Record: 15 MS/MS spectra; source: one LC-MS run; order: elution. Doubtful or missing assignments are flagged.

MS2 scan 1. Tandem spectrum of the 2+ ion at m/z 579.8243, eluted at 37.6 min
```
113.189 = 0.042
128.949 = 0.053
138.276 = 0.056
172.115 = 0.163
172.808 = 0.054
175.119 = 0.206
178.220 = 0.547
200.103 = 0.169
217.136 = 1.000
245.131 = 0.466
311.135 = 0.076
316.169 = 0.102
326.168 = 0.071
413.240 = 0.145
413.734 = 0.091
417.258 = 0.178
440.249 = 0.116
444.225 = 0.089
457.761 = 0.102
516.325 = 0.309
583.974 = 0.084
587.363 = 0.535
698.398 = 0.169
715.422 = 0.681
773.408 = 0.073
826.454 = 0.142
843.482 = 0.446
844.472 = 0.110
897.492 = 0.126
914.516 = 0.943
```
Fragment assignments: y1 +R at 175.12; y2 +K[+114.0429] at 417.26; y3 +V at 516.33; y4 +A at 587.36; y5 +Q at 715.42; y6 +Q at 843.48; y7 +A at 914.52; y7++ at 457.76; b2 +ML at 245.13; b3 +A at 316.17; b4 +Q at 444.23; y5-NH3 at 698.40; y6-NH3 at 826.45; y6-NH3++ at 413.73; y7-NH3 at 897.49; a2 at 217.14; AQ internal at 200.10
Match: MLAQQAVK[+114.0429]R
Match confidence: confident
Alternatives: n/a
Modified residues: a diglycine remnant of ubiquitin on K8 | Elemental formula: C48H87N17O14S | Organism: Homo sapiens

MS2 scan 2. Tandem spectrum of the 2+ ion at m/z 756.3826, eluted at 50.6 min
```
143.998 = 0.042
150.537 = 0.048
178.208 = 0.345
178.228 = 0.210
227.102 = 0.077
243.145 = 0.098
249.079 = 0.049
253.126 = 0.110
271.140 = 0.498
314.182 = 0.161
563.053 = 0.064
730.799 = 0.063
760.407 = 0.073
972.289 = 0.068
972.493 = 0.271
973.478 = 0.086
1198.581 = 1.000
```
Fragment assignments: y6 at 760.41; y8 +PD at 972.49; y10 +PE at 1198.58; b2 +AK[+114.0429] at 314.18; PE internal at 227.10
Match: AK[+114.0429]PEPDILEEEK
Match confidence: probable
Alternatives: n/a
Modified residues: a diglycine remnant of ubiquitin on K2 | Elemental formula: C65H106N16O25 | Organism: Homo sapiens

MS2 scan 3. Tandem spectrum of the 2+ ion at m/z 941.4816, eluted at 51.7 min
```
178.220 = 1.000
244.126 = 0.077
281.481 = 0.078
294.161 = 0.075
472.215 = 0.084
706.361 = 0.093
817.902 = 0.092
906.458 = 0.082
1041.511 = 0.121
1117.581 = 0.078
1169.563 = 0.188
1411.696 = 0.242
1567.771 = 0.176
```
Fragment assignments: y9 at 1041.51; y10 +Q at 1169.56; y11 +K[+114.0429] at 1411.70; y11++ at 706.36; y13 +GV at 1567.77; b3 +ATA at 244.13
Match: ATAAGVK[+114.0429]QTESTSFLEK
Match confidence: probable
Alternatives: n/a
Modified residues: a diglycine remnant of ubiquitin on K7 | Elemental formula: C80H132N22O30 | Organism: Homo sapiens

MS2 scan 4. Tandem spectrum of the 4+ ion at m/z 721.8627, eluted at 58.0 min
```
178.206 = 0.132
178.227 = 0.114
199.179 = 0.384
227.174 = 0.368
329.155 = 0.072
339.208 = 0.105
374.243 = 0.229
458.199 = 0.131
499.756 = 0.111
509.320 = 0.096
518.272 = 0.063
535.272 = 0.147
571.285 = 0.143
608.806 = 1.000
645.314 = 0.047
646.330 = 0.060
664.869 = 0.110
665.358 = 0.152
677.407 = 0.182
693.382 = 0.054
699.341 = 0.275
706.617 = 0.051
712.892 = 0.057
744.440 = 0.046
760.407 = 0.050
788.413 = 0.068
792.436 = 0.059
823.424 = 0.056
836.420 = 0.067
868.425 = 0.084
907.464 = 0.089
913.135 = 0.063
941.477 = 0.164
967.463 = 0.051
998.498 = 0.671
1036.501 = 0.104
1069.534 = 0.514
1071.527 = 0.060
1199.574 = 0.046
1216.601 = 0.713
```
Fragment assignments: y4 at 509.32; y6 +PA at 677.41; y6++ at 339.21; y7 +D at 792.44; y8 +D at 907.46; y9 +E at 1036.50; y17++ at 967.46; y17+++ at 645.31; y23+++ at 913.14; b13++ at 788.41; b14++ +C[+57.0215] at 868.43; b11-H2O++ at 693.38
Match: M[+15.9949]PLK[+114.0429]TLHPLLEDGC[+57.0215]IEDDPAPHKK
Match confidence: probable
Alternatives: n/a
Modified residues: oxidation on M1, a diglycine remnant of ubiquitin on K4 and carbamidomethylation on C14 | Elemental formula: C125H202N34O40S2 | Organism: Homo sapiens

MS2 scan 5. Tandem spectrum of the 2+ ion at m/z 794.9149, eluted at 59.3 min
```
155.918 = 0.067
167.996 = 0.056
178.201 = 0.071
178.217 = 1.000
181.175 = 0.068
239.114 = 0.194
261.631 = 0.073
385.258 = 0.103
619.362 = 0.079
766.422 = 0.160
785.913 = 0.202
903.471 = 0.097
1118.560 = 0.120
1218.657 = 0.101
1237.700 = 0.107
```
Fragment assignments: y3 +PLR at 385.26; y5 +SF at 619.36; y6 +F at 766.42; y7 +H at 903.47; y9 +NT at 1118.56; p-H2O++ at 785.91
Match: EK[+114.0429]VNTHFSFPLR
Match confidence: probable
Alternatives: n/a
Modified residues: a diglycine remnant of ubiquitin on K2 | Elemental formula: C72H109N21O20 | Organism: Homo sapiens

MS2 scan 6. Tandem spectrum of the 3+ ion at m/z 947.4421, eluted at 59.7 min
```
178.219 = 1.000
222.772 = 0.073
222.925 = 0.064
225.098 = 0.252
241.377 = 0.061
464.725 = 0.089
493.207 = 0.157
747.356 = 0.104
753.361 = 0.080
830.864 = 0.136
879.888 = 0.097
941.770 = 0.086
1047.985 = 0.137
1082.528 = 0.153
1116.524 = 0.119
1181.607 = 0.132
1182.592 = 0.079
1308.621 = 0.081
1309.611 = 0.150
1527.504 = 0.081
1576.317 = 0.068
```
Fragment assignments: y4 at 493.21; y6 +FI at 753.36; y8 +SK[+114.0429] at 1082.53; y9 +V at 1181.61; y22++ at 1308.62; b2 +SH at 225.10; b7 at 747.36; b16++ at 879.89; b9-NH3++ at 464.73; p-NH3+++ at 941.77
Match: SHNASLHPTPEQC[+57.0215]EAVSK[+114.0429]FIGEC[+57.0215]K
Match confidence: probable
Alternatives: n/a
Modified residues: carbamidomethylation on C13, a diglycine remnant of ubiquitin on K18 and carbamidomethylation on C23 | Elemental formula: C119H186N36O41S2 | Organism: Homo sapiens

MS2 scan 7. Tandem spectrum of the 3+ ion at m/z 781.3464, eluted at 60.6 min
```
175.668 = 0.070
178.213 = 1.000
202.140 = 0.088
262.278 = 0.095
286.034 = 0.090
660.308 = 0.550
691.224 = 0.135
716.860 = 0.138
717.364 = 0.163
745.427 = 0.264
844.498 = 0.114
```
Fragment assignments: y6 at 745.43; y7 +V at 844.50; b7 at 691.22
Match: C[+57.0215]GSPSDSSTTEEMEVAVSK[+114.0429]AR
Match confidence: possible
Alternatives: n/a

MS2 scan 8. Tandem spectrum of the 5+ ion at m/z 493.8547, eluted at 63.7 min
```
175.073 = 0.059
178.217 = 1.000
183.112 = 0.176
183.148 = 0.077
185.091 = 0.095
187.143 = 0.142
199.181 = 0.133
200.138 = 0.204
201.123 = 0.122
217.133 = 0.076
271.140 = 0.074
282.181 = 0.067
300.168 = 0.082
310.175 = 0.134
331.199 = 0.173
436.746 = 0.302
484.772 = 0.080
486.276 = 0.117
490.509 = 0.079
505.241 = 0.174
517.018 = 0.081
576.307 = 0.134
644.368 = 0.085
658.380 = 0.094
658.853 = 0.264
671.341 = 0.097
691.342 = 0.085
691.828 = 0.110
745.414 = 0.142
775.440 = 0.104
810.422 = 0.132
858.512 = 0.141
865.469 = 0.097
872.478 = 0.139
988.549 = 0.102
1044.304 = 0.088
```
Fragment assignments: y3 +PSK at 331.20; y8 at 775.44; y9 +P at 872.48; y9++ at 436.75; y10++ +V at 486.28; b5 at 505.24
Match: KGFGDPFSGK[+114.0429]DPFVPSSAAKPSK
Match confidence: possible
Alternatives: K[+114.0429]GFGDPFSGKDPFVPSSAAKPSK - unlikely
Positional isomers that this scan does not fully resolve.

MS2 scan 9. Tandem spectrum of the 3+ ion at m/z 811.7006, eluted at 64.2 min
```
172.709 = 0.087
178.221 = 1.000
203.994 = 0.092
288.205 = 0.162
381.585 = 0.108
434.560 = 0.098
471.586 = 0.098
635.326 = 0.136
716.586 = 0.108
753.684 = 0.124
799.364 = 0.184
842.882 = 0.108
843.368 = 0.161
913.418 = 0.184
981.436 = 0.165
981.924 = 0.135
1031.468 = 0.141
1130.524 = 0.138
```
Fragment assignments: y2 +LR at 288.21; y5 +MTD at 635.33; y7 +DY at 913.42; y12++ at 799.36; y13++ +S at 842.88; y15++ +YN at 981.44; y18+++ +PTV at 753.68
Match: SSPTVYNSPTDK[+114.0429]EDYMTDLR
Match confidence: probable
Alternatives: n/a
Modified residues: a diglycine remnant of ubiquitin on K12 | Elemental formula: C102H157N27O40S | Organism: Homo sapiens

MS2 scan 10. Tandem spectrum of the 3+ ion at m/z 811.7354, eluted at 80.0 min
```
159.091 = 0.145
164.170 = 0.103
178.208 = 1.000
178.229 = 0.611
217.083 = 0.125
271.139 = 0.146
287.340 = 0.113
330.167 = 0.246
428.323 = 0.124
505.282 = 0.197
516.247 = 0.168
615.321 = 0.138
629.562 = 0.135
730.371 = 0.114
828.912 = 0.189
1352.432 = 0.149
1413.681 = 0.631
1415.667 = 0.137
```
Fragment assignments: y6 at 730.37; y12 at 1413.68; b2 +TD at 217.08; b3 +L at 330.17; b4 +W at 516.25; b5 +V at 615.32; VYK[+114.0429] internal at 505.28; Imm-W at 159.09
Match: TDLWVYK[+114.0429]PAQNSWQQLADR
Match confidence: probable
Alternatives: n/a
Modified residues: a diglycine remnant of ubiquitin on K7 | Elemental formula: C109H161N31O33 | Organism: Homo sapiens

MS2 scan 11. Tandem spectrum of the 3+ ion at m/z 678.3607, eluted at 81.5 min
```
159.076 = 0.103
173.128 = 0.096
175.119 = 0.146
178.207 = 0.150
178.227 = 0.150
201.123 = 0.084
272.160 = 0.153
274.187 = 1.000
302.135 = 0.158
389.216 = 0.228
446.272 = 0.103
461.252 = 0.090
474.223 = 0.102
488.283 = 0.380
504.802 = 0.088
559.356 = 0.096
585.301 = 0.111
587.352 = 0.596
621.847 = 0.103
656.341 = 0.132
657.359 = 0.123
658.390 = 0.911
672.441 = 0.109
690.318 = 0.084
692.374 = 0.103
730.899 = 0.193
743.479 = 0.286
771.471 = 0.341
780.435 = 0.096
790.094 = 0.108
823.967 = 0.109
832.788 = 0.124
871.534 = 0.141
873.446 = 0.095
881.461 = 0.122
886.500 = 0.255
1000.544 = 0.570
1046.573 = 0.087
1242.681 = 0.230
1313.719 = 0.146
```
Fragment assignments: y1 +R at 175.12; y2 +V at 274.19; y3 +D at 389.22; y4 +V at 488.28; y5 +V at 587.35; y6 +A at 658.39; y7 +L at 771.47; y8 +D at 886.50; y9 +N at 1000.54; y10 +K[+114.0429] at 1242.68; y10++ at 621.85; y11 +A at 1313.72; y11++ at 657.36; y12++ +F at 730.90; y13++ +V at 780.44; y15++ +SD at 881.46; b2 +TG at 159.08; b3 +I at 272.16; b5 +SD at 474.22; IS-CO internal at 173.13; IS internal at 201.12; SDV internal at 302.14; FAK[+114.0429] internal at 461.25; K[+114.0429]NDL internal at 585.30
Match: TGISDVFAK[+114.0429]NDLAVVDVR
Match confidence: confident
Alternatives: n/a
Modified residues: a diglycine remnant of ubiquitin on K9 | Elemental formula: C88H145N25O30 | Organism: Homo sapiens

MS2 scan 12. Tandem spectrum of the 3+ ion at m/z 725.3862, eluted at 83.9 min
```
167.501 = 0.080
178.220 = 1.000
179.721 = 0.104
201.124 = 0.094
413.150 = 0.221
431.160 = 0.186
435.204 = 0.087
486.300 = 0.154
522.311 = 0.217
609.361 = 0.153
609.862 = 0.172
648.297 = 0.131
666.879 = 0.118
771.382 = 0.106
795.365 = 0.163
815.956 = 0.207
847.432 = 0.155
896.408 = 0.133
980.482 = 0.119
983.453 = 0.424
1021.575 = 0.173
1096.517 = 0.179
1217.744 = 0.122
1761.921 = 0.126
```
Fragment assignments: y4 at 522.31; y8 at 1021.58; y10++ +PV at 609.36; y11++ +D at 666.88; y14++ +NLA at 815.96; b4 at 431.16; b7 +LNL at 771.38; b4-H2O at 413.15; y10++ M+1 at 609.86
Match: [-17.0265]-QSMTLNLADPVGSLK[+114.0429]PHLR
Match confidence: probable
Alternatives: n/a
Modified residues: cyclisation to pyroglutamate on the N-terminus and a diglycine remnant of ubiquitin on K15 | Elemental formula: C94H156N28O29S | Organism: Homo sapiens

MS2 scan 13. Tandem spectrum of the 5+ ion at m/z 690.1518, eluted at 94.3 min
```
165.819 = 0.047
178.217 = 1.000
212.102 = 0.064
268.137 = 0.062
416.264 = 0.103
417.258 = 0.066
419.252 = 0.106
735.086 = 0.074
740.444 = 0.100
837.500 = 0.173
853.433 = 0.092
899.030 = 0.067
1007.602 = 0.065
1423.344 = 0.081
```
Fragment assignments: y4 at 416.26; y8 at 740.44; y9 +P at 837.50; y9++ at 419.25; PGG internal at 212.10
Match: LVYHDFFRDPLNWSK[+114.0429]TEEAFPGGPLGALR
Match confidence: possible
Alternatives: n/a

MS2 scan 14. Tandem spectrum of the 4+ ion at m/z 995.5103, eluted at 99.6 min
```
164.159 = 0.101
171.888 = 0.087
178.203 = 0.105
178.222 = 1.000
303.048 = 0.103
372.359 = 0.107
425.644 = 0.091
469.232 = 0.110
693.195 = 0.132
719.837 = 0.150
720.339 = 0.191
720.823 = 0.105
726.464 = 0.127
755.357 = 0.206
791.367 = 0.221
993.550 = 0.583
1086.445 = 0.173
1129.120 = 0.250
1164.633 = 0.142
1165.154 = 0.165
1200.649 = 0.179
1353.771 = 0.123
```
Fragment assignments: y5 at 726.46; y10 at 1353.77; y15++ at 993.55; y18++ +AAE at 1129.12; y19++ +A at 1164.63; b11 at 1086.45
Match: C[+57.0215]GTLGAQPDGEPAALAAAAAAEPPFYKDVWQVIVK[+114.0429]PR
Match confidence: possible
Alternatives: n/a

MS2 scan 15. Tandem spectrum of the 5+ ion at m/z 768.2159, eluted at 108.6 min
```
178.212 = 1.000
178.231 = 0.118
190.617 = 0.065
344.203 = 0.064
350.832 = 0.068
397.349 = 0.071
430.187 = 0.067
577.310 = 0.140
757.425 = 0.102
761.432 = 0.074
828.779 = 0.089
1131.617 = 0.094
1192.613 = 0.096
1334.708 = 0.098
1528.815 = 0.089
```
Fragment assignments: y5 at 577.31; y7 +AL at 761.43; y11 at 1131.62; y23+++ at 828.78; y25++ +AL at 1334.71; b7 at 757.43
Match: GK[+114.0429]SLTGVVNAQALTSAFSPHTKPWIGLAEALGTLMR
Match confidence: possible
Alternatives: GKSLTGVVNAQALTSAFSPHTK[+114.0429]PWIGLAEALGTLMR - unlikely
Positional isomers that this scan does not fully resolve.

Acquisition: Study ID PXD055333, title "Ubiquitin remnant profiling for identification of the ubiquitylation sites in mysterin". Taxonomy: Homo sapiens. Conditions of this sample: strain: HEK293T; material: cells; genotype: mysterin RZ finger mutant (H4509A) overexpression; extract: K-ε-GG ubiquitin remnant peptide enrichment. Peptides were generated by digestion with trypsin. Instrument = Orbitrap Fusion Lumos; fragmentation = HCD.